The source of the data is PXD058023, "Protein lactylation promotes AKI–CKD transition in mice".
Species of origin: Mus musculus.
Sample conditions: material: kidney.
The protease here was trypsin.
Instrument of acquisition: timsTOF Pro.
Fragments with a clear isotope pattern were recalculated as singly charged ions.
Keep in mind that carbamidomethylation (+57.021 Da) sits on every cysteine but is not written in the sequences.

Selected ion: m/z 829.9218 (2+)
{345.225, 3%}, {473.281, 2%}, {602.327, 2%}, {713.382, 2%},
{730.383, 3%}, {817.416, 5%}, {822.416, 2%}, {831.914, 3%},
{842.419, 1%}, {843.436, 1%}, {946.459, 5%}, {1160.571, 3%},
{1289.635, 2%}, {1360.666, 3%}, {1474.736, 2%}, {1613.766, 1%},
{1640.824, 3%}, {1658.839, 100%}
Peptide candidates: {"GQLAEK[hydroxyisobutyryl]ESQEQGLR": "probable"}
Elemental formula: C68H115N21O27
Monoisotopic mass: 1657.8271 Da
Error: +1.2 ppm
Matched intensity: 90%
Bonds covered: 8 of 13
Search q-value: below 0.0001
Protein: Huntingtin-interacting protein 1-related protein (Hip1r, Q9JKY5)
Explained peaks: 345.225 [y3], 473.281 [y4], 602.327 [y5], 713.382 [b6], 730.383 [y6], 817.416 [y7], 842.419 [b7], 946.459 [y8], 1289.635 [y10], 1360.666 [y11], 1658.839 [parent]